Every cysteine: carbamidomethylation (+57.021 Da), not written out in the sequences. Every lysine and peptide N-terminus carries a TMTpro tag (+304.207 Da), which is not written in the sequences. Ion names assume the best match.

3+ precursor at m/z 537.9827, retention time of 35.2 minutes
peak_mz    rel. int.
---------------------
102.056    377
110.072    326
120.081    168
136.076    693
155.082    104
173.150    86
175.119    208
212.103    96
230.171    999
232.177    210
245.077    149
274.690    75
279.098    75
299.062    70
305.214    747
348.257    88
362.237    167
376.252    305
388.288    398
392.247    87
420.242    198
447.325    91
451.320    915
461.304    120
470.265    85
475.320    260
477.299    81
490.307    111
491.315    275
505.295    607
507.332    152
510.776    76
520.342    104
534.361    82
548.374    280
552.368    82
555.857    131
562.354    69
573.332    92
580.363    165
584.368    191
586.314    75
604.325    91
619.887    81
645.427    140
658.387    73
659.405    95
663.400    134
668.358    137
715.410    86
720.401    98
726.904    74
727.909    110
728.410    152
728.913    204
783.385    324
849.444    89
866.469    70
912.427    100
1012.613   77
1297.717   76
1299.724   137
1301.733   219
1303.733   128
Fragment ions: {"y1": 451.320, "intact tag": 305.214, "imm E": 102.056, "y2": 548.374, "imm F": 120.081, "y3": 645.427, "b3-NH3": 720.401, "b2-NH3": 573.332, "b4-NH3": 849.444, "y2++": 274.690, "b4": 866.469}
Interpretation: ERFETPPK, very high
PTMs: only the fixed ones
Calculated monoisotopic mass: 1610.9277 Da
Share of listed intensity explained: 25%
Bonds covered: 4 of 7
Protein match: Ubiquinone biosynthesis monooxygenase COQ6, mitochondrial (COQ6, A0A5S9XFA2)
Organism: Arabidopsis thaliana
Precursor neutral mass: 1610.926 Da
Residues the ladder does not order: E1-E4

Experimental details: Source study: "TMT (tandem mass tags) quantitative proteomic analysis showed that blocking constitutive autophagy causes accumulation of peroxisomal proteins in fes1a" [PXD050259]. Sample from Arabidopsis thaliana. Nine-day-old seedlings were lysed in SDT buffer, digested with trypsin by FASP, and 100 µg peptides per sample were TMT-labelled. The pooled peptides were fractionated and analysed by LC-MS/MS on a Q Exactive HF. The sample: material: seedlings; medium: MS solid medium. For digestion, trypsin was used. Measured on Q Exactive HF (HCD).